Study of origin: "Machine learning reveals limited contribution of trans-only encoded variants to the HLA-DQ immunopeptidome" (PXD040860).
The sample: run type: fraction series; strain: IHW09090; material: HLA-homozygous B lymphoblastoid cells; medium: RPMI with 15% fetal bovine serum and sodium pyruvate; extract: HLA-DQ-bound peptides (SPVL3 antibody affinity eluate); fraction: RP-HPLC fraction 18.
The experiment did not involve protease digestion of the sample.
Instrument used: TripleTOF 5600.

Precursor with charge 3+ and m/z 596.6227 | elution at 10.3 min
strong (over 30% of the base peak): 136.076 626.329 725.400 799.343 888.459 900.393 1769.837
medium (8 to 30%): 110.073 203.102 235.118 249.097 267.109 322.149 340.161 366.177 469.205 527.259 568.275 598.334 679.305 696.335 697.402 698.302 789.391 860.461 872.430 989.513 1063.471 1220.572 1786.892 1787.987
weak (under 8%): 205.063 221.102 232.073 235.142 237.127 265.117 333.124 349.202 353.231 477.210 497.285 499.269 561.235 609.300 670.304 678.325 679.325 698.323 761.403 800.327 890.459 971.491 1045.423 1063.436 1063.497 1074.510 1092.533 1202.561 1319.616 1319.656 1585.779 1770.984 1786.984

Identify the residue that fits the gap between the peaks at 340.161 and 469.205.
The spacing of 129.044 matches glutamate (E), whose residue mass is 129.043.

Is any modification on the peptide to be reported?
Negative.

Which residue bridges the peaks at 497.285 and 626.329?
Peak-to-peak difference 129.044; matches glutamate (E), residue mass 129.043.

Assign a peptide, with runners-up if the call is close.
#1 VPRSGEVYTCQVEHPS: 90%

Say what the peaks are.
110.073 = Imm-H, 136.076 = Imm-Y, 203.102 = y_2, 205.063 = int. TC, 235.118 = int. HP, 249.097 = int. EH-H2O, 265.117 = int. YT, 267.109 = int. EH, 322.149 = y_3-H2O, 333.124 = int. TCQ, 340.161 = y_3, 353.231 = b_3, 366.177 = int. VEH, 469.205 = y_4, 497.285 = b_5, 527.259 = int. PRSGE, 568.275 = y_5, 598.334 = a_6, 609.300 = b_6-NH3, 626.329 = b_6, 678.325 = y_6-H2O, 679.305 = y_6-NH3, 696.335 = y_6, 697.402 = a_7, 725.400 = b_7, 799.343 = y_7, 860.461 = a_8, 888.459 = b_8, 900.393 = y_8, 971.491 = b_9-H2O, 989.513 = b_9, 1074.510 = b_10-H2O, 1092.533 = b_10, 1202.561 = b_11-H2O, 1220.572 = b_11, 1319.656 = b_12

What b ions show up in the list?
b3, b5, b6, b7, b8, b9, b10, b11 and b12.

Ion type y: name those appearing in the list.
y2, y3, y4, y5, y6, y7 and y8.

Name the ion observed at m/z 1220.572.
Assignment for m/z 1220.572: b_11, i.e. the first 11 residues (VPRSGEVYTCQ), charge 1+.